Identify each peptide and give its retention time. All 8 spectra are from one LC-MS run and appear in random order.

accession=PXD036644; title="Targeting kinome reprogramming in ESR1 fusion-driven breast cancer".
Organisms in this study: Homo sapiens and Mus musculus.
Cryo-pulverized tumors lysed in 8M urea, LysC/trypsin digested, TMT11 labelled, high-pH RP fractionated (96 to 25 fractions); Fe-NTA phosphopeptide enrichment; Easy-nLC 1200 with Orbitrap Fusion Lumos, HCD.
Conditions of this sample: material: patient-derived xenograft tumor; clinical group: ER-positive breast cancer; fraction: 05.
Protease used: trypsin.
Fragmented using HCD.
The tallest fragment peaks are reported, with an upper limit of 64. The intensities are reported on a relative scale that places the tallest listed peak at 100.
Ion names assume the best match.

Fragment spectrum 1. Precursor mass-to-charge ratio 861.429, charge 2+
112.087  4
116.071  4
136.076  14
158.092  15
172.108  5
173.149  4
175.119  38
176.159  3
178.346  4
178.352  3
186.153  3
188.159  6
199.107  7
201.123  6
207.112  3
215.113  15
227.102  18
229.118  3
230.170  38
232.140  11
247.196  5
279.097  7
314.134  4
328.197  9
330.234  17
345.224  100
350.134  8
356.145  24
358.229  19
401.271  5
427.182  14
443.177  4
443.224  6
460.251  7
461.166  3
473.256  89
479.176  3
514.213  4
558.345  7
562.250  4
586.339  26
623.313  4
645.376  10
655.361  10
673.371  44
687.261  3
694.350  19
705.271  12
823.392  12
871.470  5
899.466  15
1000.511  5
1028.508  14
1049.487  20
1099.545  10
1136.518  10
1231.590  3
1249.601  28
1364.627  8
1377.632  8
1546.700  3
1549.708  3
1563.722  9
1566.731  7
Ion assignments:
175.119 y1 +R
232.140 y2 +G
345.224 y3 +L
460.251 y4 +D
623.313 y5 +Y
694.350 y6 +A
823.392 y7 +E
1049.487 y9 +PE
1136.518 y10 +S
1249.601 y11 +L
1364.627 y12 +D
358.229 b1 +[TMT6plex]-Q
473.256 b2 +D
586.339 b3 +L
673.371 b4 +S
899.466 b6 +PE
1028.508 b7 +E
1099.545 b8 +A
1377.632 b10 +YD
158.092 y1-NH3
215.113 y2-NH3
328.197 y3-NH3
443.224 y4-NH3
1231.590 y11-H2O
655.361 b4-H2O
330.234 a1
558.345 a3
645.376 a4
871.470 a6
1000.511 a7
199.107 int. PE-CO
201.123 int. LS
227.102 int. PE
229.118 int. DL
279.097 int. YD
314.134 int. SPE
350.134 int. AYD
356.145 int. PEE
427.182 int. PEEA
443.177 int. SPEE
479.176 int. EAYD
705.271 int. PEEAYD
112.087 imm R-NH3
136.076 imm Y
230.170 cleaved tag
Possible identities:
1) [TMT6plex]-QDLSPEEAYDLGR (prob. 99%)
Eluted at 54.3 min

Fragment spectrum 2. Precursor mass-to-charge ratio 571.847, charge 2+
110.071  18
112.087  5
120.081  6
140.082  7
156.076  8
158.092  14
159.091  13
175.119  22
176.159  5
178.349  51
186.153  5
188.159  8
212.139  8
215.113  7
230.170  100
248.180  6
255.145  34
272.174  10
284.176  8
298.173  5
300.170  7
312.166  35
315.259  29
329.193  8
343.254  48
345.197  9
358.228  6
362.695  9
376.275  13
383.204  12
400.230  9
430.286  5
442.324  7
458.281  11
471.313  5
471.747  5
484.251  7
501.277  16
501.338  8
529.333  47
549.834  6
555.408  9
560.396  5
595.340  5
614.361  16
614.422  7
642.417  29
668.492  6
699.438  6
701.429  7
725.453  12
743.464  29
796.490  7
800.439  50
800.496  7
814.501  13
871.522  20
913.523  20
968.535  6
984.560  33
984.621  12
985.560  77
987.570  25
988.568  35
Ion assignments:
175.119 y1 +R
272.174 y2 +P
329.193 y3 +G
400.230 y4 +A
501.277 y5 +T
614.361 y6 +I
800.439 y7 +W
343.254 b1 +[TMT6plex]-L
529.333 b2 +W
642.417 b3 +I
743.464 b4 +T
814.501 b5 +A
871.522 b6 +G
158.092 y1-NH3
255.145 y2-NH3
312.166 y3-NH3
383.204 y4-NH3
484.251 y5-NH3
725.453 b4-H2O
796.490 b5-H2O
315.259 a1
501.338 a2
614.422 a3
300.170 int. WI
112.087 imm R-NH3
159.091 imm W
230.170 cleaved tag
Possible identities:
1) [TMT6plex]-LWITAGPR (prob. 99%)
Eluted at 63.3 min

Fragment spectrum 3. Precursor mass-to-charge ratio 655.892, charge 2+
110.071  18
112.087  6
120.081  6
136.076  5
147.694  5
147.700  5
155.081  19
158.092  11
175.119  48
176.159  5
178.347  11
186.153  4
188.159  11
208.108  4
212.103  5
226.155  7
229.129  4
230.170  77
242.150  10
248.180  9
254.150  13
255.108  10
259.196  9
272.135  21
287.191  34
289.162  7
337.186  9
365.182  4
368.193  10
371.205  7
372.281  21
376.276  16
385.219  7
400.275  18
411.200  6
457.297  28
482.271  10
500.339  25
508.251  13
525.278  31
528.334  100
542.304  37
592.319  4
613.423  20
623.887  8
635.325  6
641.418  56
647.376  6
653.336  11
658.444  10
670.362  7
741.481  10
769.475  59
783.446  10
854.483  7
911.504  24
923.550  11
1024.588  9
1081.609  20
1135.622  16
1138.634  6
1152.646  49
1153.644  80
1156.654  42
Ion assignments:
175.119 y1 +R
289.162 y2 +N
542.304 y5 +PGV
670.362 y6 +Q
783.446 y7 +I
854.483 y8 +A
911.504 y9 +G
1024.588 y10 +L
287.191 b1 +[TMT6plex]-G
400.275 b2 +L
457.297 b3 +G
528.334 b4 +A
641.418 b5 +I
769.475 b6 +Q
923.550 b8 +PG
158.092 y1-NH3
272.135 y2-NH3
371.205 y3-NH3
525.278 y5-NH3
653.336 y6-NH3
259.196 a1
372.281 a2
500.339 a4
613.423 a5
741.481 a6
647.376 prec-NH3^2
155.081 int. PG
242.150 int. IQ
254.150 int. PGV
368.193 int. PGVN
112.087 imm R-NH3
230.170 cleaved tag
Possible identities:
1) [TMT6plex]-GLGAIQPGVNR (prob. 99%)
Eluted at 44.0 min

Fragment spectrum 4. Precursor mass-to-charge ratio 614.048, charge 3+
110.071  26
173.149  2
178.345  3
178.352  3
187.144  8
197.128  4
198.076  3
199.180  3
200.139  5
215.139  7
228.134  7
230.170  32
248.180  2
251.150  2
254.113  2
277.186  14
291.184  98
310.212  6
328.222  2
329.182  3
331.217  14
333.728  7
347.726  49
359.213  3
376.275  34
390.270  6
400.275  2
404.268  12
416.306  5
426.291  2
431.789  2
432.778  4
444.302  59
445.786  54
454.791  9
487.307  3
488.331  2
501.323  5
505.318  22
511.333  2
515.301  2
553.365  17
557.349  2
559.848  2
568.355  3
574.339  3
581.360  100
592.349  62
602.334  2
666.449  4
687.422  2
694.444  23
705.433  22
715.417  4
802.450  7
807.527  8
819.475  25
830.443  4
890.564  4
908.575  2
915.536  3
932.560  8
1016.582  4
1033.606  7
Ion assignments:
376.275 y1 +K[TMT6plex]
505.318 y2 +E
592.349 y3 +S
705.433 y4 +L
819.475 y5 +N
932.560 y6 +L
1033.606 y7 +T
331.217 b1 +[TMT6plex]-T
444.302 b2 +L
581.360 b3 +H
291.184 b3^2
694.444 b4 +L
347.726 b4^2
807.527 b5 +L
404.268 b5^2
908.575 b6 +T
454.791 b6^2
511.333 b7^2 +L
568.355 b8^2 +N
487.307 y2-H2O
574.339 y3-H2O
687.422 y4-H2O
802.450 y5-NH3
915.536 y6-NH3
1016.582 y7-NH3
426.291 b2-H2O
890.564 b6-H2O
445.786 b6-H2O^2
416.306 a2
553.365 a3
666.449 a4
187.144 int. LT-CO
197.128 int. LT-H2O
200.139 int. LN-CO
215.139 int. LT
228.134 int. LN
251.150 int. LH
310.212 int. LLT-H2O
328.222 int. LLT
329.182 int. TLN
110.071 imm H
230.170 cleaved tag
Possible identities:
1) [TMT6plex]-TLHLLTLNLSEK[TMT6plex] (prob. 99%)
Eluted at 80.3 min

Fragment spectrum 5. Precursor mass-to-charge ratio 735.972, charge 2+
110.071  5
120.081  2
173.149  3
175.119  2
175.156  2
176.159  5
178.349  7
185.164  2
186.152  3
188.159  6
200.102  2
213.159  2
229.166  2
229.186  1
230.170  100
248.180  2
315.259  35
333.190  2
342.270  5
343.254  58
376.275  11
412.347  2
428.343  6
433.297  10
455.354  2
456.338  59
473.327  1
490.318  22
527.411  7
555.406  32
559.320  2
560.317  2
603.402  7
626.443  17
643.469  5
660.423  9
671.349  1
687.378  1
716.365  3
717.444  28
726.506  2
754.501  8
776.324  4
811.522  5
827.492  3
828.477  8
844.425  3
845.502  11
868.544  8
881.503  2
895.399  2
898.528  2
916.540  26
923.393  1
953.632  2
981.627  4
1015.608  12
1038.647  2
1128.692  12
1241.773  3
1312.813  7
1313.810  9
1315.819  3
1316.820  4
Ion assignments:
376.275 y1 +K[TMT6plex]
433.297 y2 +G
490.318 y3 +G
603.402 y4 +L
660.423 y5 +G
717.444 y6 +G
845.502 y7 +Q
916.540 y8 +A
1015.608 y9 +V
1128.692 y10 +L
343.254 b1 +[TMT6plex]-I
456.338 b2 +L
555.406 b3 +V
626.443 b4 +A
754.501 b5 +Q
811.522 b6 +G
868.544 b7 +G
981.627 b8 +L
1038.647 b9 +G
828.477 y7-NH3
315.259 a1
428.343 a2
527.411 a3
726.506 a5
953.632 a8
185.164 int. LV-CO
200.102 int. AQ
213.159 int. LV
230.170 cleaved tag
Possible identities:
1) [TMT6plex]-ILVAQGGLGGK[TMT6plex] (prob. 99%)
Eluted at 62.3 min

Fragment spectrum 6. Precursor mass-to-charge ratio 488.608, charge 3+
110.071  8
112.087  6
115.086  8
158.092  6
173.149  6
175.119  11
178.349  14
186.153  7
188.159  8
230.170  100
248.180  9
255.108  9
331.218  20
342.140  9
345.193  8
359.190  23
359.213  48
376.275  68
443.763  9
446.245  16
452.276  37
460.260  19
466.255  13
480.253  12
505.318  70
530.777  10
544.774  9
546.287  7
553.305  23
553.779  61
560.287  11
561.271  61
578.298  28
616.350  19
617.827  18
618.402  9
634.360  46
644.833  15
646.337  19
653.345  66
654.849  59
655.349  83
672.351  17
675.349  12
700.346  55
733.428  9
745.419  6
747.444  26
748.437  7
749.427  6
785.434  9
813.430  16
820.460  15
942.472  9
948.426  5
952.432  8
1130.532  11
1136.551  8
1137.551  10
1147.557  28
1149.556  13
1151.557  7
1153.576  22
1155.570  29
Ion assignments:
376.275 y1 +K[TMT6plex]
505.318 y2 +E
634.360 y3 +E
747.444 y4 +L
452.276 y5^2 +R
553.305 y7^2 +SD
359.213 b1 +[TMT6plex]-E
446.245 b2 +S
561.271 b3 +D
359.190 b4^2 +R
480.253 b6^2 +LE
544.774 b7^2 +E
616.350 y3-H2O
443.763 y5-NH3^2
700.346 b4-NH3
813.430 b5-NH3
942.472 b6-NH3
331.218 a1
112.087 imm R-NH3
230.170 cleaved tag
Possible identities:
1) [TMT6plex]-ESDRLEEK[TMT6plex] (prob. 99%)
Eluted at 29.4 min

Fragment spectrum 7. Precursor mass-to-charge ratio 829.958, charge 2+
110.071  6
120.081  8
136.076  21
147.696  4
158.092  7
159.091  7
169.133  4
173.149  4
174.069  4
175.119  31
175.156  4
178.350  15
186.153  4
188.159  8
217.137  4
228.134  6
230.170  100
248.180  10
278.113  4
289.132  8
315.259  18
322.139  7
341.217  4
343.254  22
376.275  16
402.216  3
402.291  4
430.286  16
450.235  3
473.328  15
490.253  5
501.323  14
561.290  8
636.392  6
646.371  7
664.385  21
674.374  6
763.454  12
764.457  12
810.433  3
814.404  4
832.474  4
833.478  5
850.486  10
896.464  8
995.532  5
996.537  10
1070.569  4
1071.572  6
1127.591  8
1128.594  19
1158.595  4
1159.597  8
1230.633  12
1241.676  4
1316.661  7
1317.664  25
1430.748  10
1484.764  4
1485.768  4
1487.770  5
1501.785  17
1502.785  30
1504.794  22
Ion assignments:
175.119 y1 +R
646.371 y6
896.464 y8 +SY
995.532 y9 +V
1158.595 y10 +Y
1316.661 y12 +SA
343.254 b1 +[TMT6plex]-L
430.286 b2 +S
501.323 b3 +A
664.385 b4 +Y
763.454 b5 +V
850.486 b6 +S
1070.569 b8 +YG
1127.591 b9 +G
158.092 y1-NH3
289.132 y2-NH3
402.216 y3-NH3
832.474 b6-H2O
315.259 a1
402.291 a2
473.328 a3
636.392 a4
228.134 int. GGL
278.113 int. YGG
322.139 int. SAY
341.217 int. GGLL
136.076 imm Y
230.170 cleaved tag
Possible identities:
1) [TMT6plex]-LSAYVSYGGLLMR (prob. 99%)
Eluted at 88.1 min

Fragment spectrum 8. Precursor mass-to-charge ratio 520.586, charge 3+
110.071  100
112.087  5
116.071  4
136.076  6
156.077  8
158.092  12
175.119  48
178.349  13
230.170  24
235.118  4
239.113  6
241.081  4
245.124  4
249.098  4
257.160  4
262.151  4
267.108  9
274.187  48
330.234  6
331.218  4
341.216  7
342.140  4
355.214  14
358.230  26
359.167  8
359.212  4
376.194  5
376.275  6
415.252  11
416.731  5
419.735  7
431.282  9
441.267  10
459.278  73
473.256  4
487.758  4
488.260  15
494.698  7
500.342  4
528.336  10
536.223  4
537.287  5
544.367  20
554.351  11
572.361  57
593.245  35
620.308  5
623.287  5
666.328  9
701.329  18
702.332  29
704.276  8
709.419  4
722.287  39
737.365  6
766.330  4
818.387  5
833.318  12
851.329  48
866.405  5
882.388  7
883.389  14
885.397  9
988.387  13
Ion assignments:
175.119 y1 +R
262.151 y2 +S
376.194 y3 +N
536.223 y4 +C[Carbamidomethyl]
593.245 y5 +G
722.287 y6 +E
851.329 y7 +E
988.387 y8 +H
494.698 y8^2
358.230 b1 +[TMT6plex]-Q
459.278 b2 +T
572.361 b3 +I
709.419 b4 +H
355.214 b4^2
419.735 b5^2 +E
158.092 y1-NH3
245.124 y2-NH3
359.167 y3-NH3
704.276 y6-H2O
833.318 y7-H2O
441.267 b2-H2O
554.351 b3-H2O
330.234 a1
431.282 a2
544.367 a3
239.113 int. HE-CO
249.098 int. HE-H2O
267.108 int. HE
110.071 imm H
112.087 imm R-NH3
230.170 cleaved tag
Possible identities:
1) [TMT6plex]-QTIHEEGC[Carbamidomethyl]NSR (prob. 99%)
Eluted at 22.0 min